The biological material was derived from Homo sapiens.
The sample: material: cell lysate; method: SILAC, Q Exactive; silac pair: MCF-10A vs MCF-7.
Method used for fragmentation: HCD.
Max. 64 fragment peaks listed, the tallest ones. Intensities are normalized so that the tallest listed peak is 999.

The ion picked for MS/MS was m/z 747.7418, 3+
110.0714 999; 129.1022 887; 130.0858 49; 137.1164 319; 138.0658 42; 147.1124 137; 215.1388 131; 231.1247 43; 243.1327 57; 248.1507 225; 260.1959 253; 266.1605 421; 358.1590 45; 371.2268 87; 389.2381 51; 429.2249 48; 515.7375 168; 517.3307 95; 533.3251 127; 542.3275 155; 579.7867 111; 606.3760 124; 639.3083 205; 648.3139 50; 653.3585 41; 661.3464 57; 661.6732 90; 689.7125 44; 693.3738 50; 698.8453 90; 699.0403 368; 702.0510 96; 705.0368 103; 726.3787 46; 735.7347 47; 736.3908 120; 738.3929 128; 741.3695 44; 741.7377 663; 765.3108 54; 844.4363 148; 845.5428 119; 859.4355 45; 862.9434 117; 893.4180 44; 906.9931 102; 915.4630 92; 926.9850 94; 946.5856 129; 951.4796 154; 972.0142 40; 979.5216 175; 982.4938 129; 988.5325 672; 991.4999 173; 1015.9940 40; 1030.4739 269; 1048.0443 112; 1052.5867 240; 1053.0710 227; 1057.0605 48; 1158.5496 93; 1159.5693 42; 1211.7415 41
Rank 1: HKYSGREGDKHTLSKKELK
Reliability: 99%
Other candidates: none
Elemental formula: C97H161N31O30
Intensity explained: 75%
Backbone bonds with an ion: 11 of 18
From protein: Protein S100-A6 (S100A6, P06703)
Location: 17-35
Species: Homo sapiens
Precursor neutral mass: 2240.204 Da
Residues the ladder does not order: S4-D9, L13-K15
Marked peaks:
147.1124	y1+ +K
260.1959	y2+ +L
389.2381	y3+ +E
517.3307	y4+ +K
845.5428	y7+ +LSK
946.5856	y8+ +T
542.3275	y9++ +H
1211.7415	y10+ +K
606.3760	y10++
906.9931	y16++
988.5325	y17++ +Y
1052.5867	y18++ +K
702.0510	y18+++
266.1605	b2+ +HK
429.2249	b3+ +Y
1030.4739	b9+
515.7375	b9++
1158.5496	b10+ +K
579.7867	b10++
648.3139	b11++ +H
698.8453	b12++ +T
862.9434	b15++ +LSK
926.9850	b16++ +K
991.4999	b17++ +E
1048.0443	b18++ +L
129.1022	y1-H2O+
130.0858	y1-NH3+
371.2268	y3-H2O+
533.3251	y9-H2O++
979.5216	y17-H2O++
248.1507	b2-H2O+
639.3083	b11-H2O++
982.4938	b17-H2O++
741.7377	prec-H2O+++
215.1388	internal TL
243.1327	internal EL
110.0714	immonium H